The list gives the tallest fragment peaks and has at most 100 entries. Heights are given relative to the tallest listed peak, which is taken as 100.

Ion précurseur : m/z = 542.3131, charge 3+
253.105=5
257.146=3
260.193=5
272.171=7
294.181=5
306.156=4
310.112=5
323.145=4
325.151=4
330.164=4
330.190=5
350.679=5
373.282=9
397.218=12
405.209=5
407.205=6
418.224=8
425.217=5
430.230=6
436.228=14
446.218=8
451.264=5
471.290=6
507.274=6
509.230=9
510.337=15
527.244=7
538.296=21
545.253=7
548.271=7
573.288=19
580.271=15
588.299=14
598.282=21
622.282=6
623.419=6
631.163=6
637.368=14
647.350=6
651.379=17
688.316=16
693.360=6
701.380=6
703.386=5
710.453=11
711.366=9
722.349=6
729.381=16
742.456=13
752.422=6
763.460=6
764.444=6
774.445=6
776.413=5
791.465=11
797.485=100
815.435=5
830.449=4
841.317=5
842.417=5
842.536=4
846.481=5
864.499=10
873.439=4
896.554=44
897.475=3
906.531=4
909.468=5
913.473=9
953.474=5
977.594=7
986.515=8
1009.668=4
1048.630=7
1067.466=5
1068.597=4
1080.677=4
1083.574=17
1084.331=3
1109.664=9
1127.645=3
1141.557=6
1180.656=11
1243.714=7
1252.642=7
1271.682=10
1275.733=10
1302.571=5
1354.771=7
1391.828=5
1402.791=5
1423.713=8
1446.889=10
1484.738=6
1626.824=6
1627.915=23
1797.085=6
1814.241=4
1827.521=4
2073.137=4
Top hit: PSVSSSALVSSLHLLK
Estimated probability: 99%
Elemental formula: C72H125N19O23; Precursor error: -1.3 ppm; Share of listed intensity explained: 31%; Bond coverage: 9 of 15; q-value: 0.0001; Neutral mass: 1623.917 Da; Order taken from the database: S2-S6, A7-L8, L15-K16
Marked peaks: 260.19 is y2, 373.28 is y3, 510.34 is y4, 623.42 is y5, 710.45 is y6, 797.49 is y7, 896.55 is y8, 1080.68 is y10, 764.44 is y15++, 545.25 is b6, 729.38 is b8, 1252.64 is b13, 527.24 is b6-H2O, 598.28 is b7-H2O, 711.37 is b8-H2O, 897.48 is b10-H2O, 701.38 is a8, 451.26 is internal SLHL

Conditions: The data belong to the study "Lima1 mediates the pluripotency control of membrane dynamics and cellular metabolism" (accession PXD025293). Sample organism: Mus musculus. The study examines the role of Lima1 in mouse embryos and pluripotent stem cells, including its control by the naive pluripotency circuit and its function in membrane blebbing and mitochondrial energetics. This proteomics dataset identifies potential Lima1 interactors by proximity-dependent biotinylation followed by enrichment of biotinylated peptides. Recorded for this sample: treatment: proximity-dependent biotinylation of Lima1 interactors; extract: anti-biotin antibody enrichment of biotinylated peptides. Peptides were generated by digestion with trypsin. These spectra were measured on timsTOF Pro. Processing: isotope clusters collapsed and converted to charge 1; other peaks left as measured.